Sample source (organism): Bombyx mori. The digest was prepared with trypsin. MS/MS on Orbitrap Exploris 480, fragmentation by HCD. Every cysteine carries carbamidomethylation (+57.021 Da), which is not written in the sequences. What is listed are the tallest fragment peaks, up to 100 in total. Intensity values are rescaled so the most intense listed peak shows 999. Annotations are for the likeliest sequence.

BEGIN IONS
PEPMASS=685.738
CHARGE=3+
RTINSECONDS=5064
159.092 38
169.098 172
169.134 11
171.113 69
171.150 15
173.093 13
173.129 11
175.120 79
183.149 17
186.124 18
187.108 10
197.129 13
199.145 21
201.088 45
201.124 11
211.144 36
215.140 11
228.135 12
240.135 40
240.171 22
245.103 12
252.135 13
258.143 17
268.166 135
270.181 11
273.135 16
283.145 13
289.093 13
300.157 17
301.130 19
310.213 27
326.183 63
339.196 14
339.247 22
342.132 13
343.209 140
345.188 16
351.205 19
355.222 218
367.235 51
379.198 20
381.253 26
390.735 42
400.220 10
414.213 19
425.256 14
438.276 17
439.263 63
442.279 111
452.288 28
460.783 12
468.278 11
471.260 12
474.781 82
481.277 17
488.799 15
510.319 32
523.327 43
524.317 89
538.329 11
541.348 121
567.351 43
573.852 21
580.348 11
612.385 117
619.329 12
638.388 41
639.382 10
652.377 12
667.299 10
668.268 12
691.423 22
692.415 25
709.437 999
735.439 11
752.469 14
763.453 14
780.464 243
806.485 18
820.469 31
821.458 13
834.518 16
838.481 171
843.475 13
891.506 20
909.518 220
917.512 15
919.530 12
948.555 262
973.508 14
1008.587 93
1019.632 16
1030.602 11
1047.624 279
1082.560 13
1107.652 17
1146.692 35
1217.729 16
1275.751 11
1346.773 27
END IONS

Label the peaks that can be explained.
| m/z | ion |
|---|---|
| 1047.624 | b11 |
| 948.555 | b10 |
| 780.464 | b8 |
| 909.518 | y9 |
| 169.098 | b3-H2O++ |
| 838.481 | y8 |
| 343.209 | y3 |
| 268.166 | int. PAV |
| 541.348 | y5 |
| 612.385 | y6 |
| 442.279 | y4 |
| 1008.587 | y10 |
| 524.317 | b11++ |
| 474.781 | b10++ |
| 175.120 | y1 |
| 171.113 | int. VA |
| 326.183 | y3-NH3 |
| 439.263 | b9++ |
| 367.235 | int. PAVV |
| 201.088 | int. AE |
| 523.327 | int. PLVAAA |
| 567.351 | b5 |
| 390.735 | b8++ |
| 638.388 | b6 |
| 240.135 | b2-H2O |
| 211.144 | int. PL |
| 1146.692 | b12 |
| 820.469 | y8-H2O |
| 452.288 | int. PLVAA |
| 1346.773 | b14 |
| 310.213 | int. PLV |
| 381.253 | int. PLVA |
| 692.415 | y7-NH3 |
| 691.423 | b7-H2O |
| 199.145 | int. VV |
| 573.852 | b12++ |
| 891.506 | y9-H2O |
| 258.143 | b2 |
| 300.157 | int. VAE |
| 438.276 | int. PAVVA |
| 1107.652 | y11 |
| 183.149 | int. PL-CO |
| 1019.632 | a11 |
| 1217.729 | b13 |
| 171.150 | int. VV-CO |
| 752.469 | a8 |
| 425.256 | y4-NH3 |
| 821.458 | y8-NH3 |
| 197.129 | int. VP |
| 173.093 | int. AE-CO |
| 1275.751 | y13 |
| 169.134 | int. VP-CO |
| 1030.602 | b11-NH3 |
| 270.181 | int. AVV |

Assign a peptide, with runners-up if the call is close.
1) KEPLVAAAPAVVAEPAVVPAR: near certain

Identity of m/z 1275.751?
The peak at m/z 1275.751 is assigned to y13, which represents the last 13 residues (PAVVAEPAVVPAR), charge 1+.

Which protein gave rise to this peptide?
Putative cuticle protein (BmorCPR68, C0H6R0), residues 107 to 127; number of other genes with the same peptide: 1.

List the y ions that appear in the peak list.
y1, y3, y4, y5, y6, y8, y9, y10, y11 and y13.

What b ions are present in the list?
b2, b5, b6, b8, b9, b10, b11, b12, b13 and b14.